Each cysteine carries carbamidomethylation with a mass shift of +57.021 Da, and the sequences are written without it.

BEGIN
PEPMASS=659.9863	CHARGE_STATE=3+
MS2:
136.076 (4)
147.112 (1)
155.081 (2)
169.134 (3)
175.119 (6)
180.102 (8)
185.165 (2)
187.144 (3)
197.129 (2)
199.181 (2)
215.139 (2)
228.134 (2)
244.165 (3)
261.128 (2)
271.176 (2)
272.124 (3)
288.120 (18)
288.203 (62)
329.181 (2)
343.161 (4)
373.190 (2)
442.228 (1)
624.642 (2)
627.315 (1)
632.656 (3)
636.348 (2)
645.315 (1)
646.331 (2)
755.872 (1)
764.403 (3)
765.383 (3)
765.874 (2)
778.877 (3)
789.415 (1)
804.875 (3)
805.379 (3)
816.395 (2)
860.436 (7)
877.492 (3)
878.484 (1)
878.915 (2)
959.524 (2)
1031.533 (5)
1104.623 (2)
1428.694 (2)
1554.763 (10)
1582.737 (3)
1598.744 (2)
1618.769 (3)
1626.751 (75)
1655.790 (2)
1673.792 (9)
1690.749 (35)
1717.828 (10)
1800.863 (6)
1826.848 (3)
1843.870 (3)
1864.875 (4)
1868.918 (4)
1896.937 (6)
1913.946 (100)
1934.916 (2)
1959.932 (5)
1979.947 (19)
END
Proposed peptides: unassigned

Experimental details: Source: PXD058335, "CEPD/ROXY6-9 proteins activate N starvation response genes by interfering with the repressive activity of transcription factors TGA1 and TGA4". Taxon: Arabidopsis thaliana. Recorded for this sample: strain: Col-0; material: root; treatment: biotin 150 µM, 1 h; extract: streptavidin pull-down of biotinylated proteins. Proteins were digested with trypsin. Instrument = Q Exactive HF. Processing: isotope clusters collapsed and converted to charge 1; other peaks left as measured.